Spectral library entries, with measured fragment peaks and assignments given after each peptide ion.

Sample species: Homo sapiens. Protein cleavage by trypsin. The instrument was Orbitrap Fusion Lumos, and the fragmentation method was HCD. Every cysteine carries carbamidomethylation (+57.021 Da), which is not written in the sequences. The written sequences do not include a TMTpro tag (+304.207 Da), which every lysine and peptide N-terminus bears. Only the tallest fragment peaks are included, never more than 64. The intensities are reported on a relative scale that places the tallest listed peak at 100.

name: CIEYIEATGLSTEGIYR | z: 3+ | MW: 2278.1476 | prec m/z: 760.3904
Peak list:
119.049|2
136.076|49 (Y immonium)
143.118|2
155.081|3 (internal AT-H2O)
158.092|2 (y_1-NH3)
173.092|2 (internal AT)
175.119|10 (y_1)
178.403|6
178.409|31
183.076|4
212.103|2
215.139|3 (internal IE-CO)
243.134|9 (internal IE)
249.160|9 (internal YI-CO)
266.113|4
275.670|2
277.155|2 (internal YI)
284.124|4
321.156|6 (y_2-NH3)
338.182|9 (y_2)
354.190|6
357.141|2
406.197|4 (internal IEY)
435.722|10
451.266|3 (y_3)
465.245|21 (b_1)
492.263|9
508.288|19 (y_4)
550.336|3 (a_2)
556.785|3
557.287|3
569.326|2
578.330|20 (b_2)
637.331|8 (y_5)
679.378|4 (a_3)
706.372|3
707.372|100 (b_3)
738.378|16 (y_6)
740.364|2
789.390|3
807.399|2 (y_7-H2O)
825.411|43 (y_7)
842.441|8 (a_4)
852.425|3 (b_4-H2O)
869.433|2
870.436|88 (b_4)
932.954|2
938.494|16 (y_8)
955.524|2 (a_5)
965.508|2 (b_5-H2O)
977.504|2 (y_9-H2O)
983.520|21 (b_5)
995.516|41 (y_9)
1078.552|2 (y_10-H2O)
1096.564|22 (y_10)
1112.563|12 (b_6)
1149.589|5 (y_11-H2O)
1167.601|13 (y_11)
1183.598|4 (b_7)
1261.626|2
1278.633|6 (y_12-H2O)
1279.638|6 (y_12-H2O isotope)
1296.644|11 (y_12)
1410.733|2
$$$$
Certainty: 99%